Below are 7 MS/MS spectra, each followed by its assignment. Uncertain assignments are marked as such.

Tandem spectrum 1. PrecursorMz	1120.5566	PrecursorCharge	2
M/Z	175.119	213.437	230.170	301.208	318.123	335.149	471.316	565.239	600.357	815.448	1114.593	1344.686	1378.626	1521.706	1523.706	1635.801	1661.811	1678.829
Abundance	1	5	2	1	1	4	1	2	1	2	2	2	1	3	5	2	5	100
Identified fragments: nothing assigned
Potential peptides: unknown
Neutral mass: 2239.099 Da

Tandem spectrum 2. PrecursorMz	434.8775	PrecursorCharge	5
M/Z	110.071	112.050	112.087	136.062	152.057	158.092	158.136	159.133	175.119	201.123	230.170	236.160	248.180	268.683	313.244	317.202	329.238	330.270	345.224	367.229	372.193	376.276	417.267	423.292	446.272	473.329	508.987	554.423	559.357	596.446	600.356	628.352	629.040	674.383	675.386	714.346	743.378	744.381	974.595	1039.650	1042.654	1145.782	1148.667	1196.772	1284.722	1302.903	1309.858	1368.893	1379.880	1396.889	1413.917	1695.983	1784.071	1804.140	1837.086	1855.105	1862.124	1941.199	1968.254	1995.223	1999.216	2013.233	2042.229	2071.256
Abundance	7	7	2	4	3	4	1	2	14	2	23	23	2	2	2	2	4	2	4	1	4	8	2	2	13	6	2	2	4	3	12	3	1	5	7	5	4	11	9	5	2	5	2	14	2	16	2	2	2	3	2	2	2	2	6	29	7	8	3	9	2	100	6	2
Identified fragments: nothing assigned
Potential peptides: no confident match
Neutral mass: 2169.351 Da

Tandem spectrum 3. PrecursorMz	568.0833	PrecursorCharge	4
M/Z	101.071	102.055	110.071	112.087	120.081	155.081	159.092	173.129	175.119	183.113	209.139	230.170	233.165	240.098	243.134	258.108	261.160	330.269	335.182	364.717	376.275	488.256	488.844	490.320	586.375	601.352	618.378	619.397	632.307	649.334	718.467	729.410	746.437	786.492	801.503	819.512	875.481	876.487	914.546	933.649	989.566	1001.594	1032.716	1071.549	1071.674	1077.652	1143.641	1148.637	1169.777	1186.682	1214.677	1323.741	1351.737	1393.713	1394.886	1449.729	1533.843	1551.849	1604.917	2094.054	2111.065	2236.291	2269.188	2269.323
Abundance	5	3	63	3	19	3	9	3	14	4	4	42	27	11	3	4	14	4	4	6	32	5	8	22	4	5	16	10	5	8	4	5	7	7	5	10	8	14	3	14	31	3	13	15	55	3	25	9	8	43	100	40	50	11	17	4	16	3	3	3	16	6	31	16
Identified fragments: nothing assigned
Potential peptides: not identified
Neutral mass: 2268.304 Da

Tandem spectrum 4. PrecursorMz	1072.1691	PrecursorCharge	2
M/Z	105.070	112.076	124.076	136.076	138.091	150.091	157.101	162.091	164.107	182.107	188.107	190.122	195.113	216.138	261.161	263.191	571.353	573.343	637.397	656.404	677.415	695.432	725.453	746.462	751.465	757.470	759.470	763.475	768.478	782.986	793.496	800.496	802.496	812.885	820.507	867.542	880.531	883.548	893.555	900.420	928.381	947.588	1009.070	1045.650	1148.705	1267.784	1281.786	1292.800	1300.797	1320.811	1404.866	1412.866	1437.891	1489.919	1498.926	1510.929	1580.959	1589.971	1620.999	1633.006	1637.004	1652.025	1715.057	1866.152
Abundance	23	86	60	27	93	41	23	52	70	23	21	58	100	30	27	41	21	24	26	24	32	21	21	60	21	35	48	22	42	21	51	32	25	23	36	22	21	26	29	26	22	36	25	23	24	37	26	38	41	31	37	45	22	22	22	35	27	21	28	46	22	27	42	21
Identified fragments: nothing assigned
Potential peptides: no confident match
Neutral mass: 2142.324 Da

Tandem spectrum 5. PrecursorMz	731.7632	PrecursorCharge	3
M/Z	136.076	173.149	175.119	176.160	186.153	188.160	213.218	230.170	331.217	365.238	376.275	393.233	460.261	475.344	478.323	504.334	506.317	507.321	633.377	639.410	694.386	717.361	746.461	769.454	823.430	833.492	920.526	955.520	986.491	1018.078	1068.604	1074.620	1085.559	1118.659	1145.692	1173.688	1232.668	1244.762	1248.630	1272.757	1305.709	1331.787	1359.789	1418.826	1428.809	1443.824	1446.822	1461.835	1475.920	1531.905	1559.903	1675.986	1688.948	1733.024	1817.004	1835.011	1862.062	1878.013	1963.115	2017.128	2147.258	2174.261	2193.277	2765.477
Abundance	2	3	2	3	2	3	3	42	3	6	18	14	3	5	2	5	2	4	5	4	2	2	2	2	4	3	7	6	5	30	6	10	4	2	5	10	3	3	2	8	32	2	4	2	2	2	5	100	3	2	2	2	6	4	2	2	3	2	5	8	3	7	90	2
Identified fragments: nothing assigned
Potential peptides: no confident match
Neutral mass: 2192.268 Da

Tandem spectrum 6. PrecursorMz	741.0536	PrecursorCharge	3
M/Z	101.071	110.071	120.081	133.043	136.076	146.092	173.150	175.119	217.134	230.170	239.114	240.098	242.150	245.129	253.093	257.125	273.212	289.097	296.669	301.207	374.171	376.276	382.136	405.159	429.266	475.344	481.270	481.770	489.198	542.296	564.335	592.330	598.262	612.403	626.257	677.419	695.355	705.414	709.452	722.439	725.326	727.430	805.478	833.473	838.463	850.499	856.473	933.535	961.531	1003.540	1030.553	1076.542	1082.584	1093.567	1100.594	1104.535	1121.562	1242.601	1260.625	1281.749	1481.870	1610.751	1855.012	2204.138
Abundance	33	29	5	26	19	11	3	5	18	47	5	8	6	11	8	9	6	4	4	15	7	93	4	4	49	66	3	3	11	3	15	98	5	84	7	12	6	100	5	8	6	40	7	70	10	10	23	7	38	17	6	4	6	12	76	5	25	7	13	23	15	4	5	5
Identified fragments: nothing assigned
Potential peptides: no peptide assigned
Neutral mass: 2220.139 Da

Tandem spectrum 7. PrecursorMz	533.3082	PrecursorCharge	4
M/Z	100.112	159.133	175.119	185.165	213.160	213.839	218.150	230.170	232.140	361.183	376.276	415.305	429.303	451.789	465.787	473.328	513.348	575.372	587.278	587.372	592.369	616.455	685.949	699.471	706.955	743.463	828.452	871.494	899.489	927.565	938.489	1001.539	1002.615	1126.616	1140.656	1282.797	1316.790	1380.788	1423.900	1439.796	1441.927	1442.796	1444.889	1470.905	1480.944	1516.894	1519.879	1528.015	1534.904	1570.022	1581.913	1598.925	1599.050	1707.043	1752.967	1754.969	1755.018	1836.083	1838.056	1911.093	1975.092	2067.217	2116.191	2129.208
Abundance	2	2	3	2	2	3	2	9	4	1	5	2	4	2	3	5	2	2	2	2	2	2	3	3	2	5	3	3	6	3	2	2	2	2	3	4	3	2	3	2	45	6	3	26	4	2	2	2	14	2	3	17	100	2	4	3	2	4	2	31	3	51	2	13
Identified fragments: nothing assigned
Potential peptides: unknown
Neutral mass: 2129.204 Da

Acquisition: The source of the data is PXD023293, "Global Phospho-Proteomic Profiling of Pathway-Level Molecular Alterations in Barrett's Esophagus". The sample was obtained from Homo sapiens. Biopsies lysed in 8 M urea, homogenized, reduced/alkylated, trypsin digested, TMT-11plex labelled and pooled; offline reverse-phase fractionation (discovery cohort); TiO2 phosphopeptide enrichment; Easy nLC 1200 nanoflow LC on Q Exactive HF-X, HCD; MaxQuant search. The proteins were cleaved with trypsin. Acquisition was done on Q Exactive HF-X. The peak lists were processed by MaxQuant, which moves fragments of known charge to their 1+ m/z.